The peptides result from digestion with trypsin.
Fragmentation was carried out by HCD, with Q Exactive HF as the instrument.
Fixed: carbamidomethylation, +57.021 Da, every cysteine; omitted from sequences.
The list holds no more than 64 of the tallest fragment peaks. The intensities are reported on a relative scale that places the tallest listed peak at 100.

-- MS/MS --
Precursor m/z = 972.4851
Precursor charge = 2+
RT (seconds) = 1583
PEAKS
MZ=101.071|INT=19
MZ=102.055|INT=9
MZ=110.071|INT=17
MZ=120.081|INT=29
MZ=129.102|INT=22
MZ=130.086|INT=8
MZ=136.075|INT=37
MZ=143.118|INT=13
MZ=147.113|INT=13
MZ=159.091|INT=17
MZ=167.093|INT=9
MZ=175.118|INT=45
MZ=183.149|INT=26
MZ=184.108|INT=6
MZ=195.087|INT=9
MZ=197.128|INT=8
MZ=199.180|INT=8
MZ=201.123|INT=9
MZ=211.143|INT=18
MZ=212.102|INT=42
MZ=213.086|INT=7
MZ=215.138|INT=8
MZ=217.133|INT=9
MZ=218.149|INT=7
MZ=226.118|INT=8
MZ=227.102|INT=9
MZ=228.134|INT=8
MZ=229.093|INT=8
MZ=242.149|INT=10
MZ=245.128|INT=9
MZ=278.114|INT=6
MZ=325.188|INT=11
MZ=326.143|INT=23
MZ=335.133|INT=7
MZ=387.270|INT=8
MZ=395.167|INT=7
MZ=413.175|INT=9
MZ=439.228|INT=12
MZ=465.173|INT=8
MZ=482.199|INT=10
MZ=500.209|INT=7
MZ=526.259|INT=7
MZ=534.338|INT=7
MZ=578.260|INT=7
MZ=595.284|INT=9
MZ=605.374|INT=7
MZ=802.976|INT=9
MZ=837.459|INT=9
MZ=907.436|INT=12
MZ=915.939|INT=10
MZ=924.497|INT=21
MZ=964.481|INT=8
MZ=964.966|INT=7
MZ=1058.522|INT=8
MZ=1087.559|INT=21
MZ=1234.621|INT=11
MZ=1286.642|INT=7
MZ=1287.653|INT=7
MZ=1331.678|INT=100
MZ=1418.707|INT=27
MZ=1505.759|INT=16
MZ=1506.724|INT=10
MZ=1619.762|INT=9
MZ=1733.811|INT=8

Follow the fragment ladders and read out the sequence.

Precursor m/z 972.4851 at 2+ works out to 1942.956 Da neutral mass.

Stepping through the y ions from the C-terminus, beginning from water plus a proton (19.018):
y1 175.118: +156.100 = R
y3 387.270: +212.152 = a gap, perhaps L/I + V
y4 534.338: +147.068 = F
y5 605.374: +71.036 = A
y7 837.459: +232.085 = a gap, perhaps M + T
y8 924.497: +87.038 = S
y9 1087.559: +163.062 = Y
y10 1234.621: +147.062 = F
y11 1331.678: +97.057 = P
y12 1418.707: +87.029 = S
y14 1619.762: +201.055 = a gap, perhaps N + S
y15 1733.811: +114.049 = N
From the final y ion to the whole peptide (MH+): 210.15 = a gap, perhaps L/I + P

b ladder, starting at 1.007 for a proton, read from the N-terminus:
b2 211.143: +210.136 = a gap, perhaps L/I + P
b3 325.188: +114.045 = N
b4 439.228: +114.040 = N
b5 526.259: +87.031 = S

What the steps support is (210.136 Da)NNSSPFYS(232.085 Da)AF(212.152 Da)R; they leave the rest open.

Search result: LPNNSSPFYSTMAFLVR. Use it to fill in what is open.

Gap 210.136 -> LP (210.137)
Gap 232.085 -> TM (232.088)
Gap 212.152 -> LV (212.152)
Peptide mass: 1942.961 Da (calculated).

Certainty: near certain, 99%
Peak labels: 120.08 imm. F, 136.08 imm. Y, 175.12 y1, 183.15 a2, 184.11 int(PN-CO), 211.14 b2, 212.10 int(PN), 217.13 int(PF-CO), 229.09 int(NN), 245.13 int(PF), 325.19 b3, 326.14 int(PNN), 387.27 y3, 413.18 int(PNNS), 439.23 b4, 500.21 int(PNNSS), 526.26 b5, 534.34 y4, 595.28 b6-H2O, 605.37 y5, 837.46 y7, 907.44 y16-NH3²⁺, 915.94 y16²⁺, 924.50 y8, 1087.56 y9, 1234.62 y10, 1331.68 y11, 1418.71 y12, 1619.76 y14, 1733.81 y15